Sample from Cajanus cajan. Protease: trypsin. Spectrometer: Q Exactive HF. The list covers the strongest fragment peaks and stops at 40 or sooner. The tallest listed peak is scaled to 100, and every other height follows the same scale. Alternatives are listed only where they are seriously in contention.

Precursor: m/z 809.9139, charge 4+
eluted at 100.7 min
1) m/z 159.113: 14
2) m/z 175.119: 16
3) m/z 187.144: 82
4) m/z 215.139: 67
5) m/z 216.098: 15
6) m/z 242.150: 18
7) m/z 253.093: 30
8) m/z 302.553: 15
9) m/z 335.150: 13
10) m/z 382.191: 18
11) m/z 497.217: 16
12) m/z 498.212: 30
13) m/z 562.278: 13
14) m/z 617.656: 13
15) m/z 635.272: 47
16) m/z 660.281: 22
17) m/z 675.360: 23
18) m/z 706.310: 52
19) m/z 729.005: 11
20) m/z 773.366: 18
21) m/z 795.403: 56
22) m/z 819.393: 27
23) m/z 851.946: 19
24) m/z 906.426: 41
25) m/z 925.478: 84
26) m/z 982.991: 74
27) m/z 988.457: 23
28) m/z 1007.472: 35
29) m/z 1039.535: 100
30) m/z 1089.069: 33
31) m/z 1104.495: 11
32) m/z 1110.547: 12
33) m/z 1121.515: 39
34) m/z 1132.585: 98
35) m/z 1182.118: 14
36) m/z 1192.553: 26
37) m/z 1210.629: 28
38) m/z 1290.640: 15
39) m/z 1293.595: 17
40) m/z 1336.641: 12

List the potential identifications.
TLLQSNC(+57.02)GVSVLDFIPRPEGGSPHIC(+57.02)LNR (0.99)

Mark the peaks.
| m/z | ion |
|---|---|
| 1039.535 | y18++ |
| 1132.585 | y20++ |
| 925.478 | y16++ |
| 187.144 | a2 |
| 982.991 | y17++ |
| 215.139 | b2 |
| 795.403 | y14++ |
| 1089.069 | y19++ |
| 1210.629 | y22++ |
| 675.360 | y5 |
| 851.946 | y15++ |
| 242.150 | int(LQ) |
| 175.119 | y1 |
| 1290.640 | y23++ |
| 216.098 | int(QS) |
| 1182.118 | y21++ |
| 562.278 | y4 |
| 1110.547 | y10 |
| 1336.641 | y12 |

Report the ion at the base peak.
m/z 1039.535, ion y18++, the last 18 residues (LDFIPRPEGGSPHICLNR), charge 2+.

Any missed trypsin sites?
No, none.

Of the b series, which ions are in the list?
b2.

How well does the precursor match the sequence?
We calculate m/z 809.9130, so the error is +1.1 ppm.